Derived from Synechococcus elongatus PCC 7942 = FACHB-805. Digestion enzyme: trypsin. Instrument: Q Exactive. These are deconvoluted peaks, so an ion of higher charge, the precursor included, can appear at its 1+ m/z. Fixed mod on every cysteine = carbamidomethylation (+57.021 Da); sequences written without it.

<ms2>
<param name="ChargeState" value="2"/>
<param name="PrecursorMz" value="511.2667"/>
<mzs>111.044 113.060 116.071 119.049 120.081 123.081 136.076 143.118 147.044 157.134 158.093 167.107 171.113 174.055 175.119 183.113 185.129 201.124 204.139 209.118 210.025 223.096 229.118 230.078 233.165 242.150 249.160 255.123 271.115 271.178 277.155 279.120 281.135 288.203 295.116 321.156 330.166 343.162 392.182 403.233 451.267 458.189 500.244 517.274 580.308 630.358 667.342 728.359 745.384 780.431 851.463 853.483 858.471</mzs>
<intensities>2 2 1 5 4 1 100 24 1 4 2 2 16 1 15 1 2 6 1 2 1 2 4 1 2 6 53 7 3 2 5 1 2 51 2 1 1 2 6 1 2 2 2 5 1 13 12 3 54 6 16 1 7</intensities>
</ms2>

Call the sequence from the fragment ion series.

Neutral mass 1020.519 Da (precursor m/z 511.2667, 2+).

y ions: C-terminus first, starting mass water plus a proton (19.018):
y1 175.119: +156.101 = R
y2 288.203: +113.084 = L/I
y3 403.233: +115.030 = D
y4 517.274: +114.041 = N
y5 630.358: +113.084 = L/I
y6 745.384: +115.026 = D
y7 858.471: +113.087 = L/I
The gap from the last y ion to the whole peptide (MH+) is 163.06, which corresponds to Y

Start at 1.007 (a proton) and follow the b series from the N-terminus:
b2 277.155: +276.148 = a gap that may be L/I + Y (this step gives no order)
b3 392.182: +115.027 = D

We match the spectrum to YIDLNDIR, calculated mass 1020.524 Da. These steps cannot tell L from I.

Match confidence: 0.90
What each peak is: imm(Y) at 136.076, y1-NH3+ at 158.093, y1+ at 175.119, internal-ID-CO at 201.124, internal-ID at 229.118, internal-ND at 230.078, a2+ at 249.160, y2-NH3+ at 271.178, b2+ at 277.155, y2+ at 288.203, internal-DLN at 343.162, b3+ at 392.182, y3+ at 403.233, internal-DLND at 458.189, y4-NH3+ at 500.244, y4+ at 517.274, y5+ at 630.358, y6-NH3+ at 728.359, y6+ at 745.384, y7+ at 858.471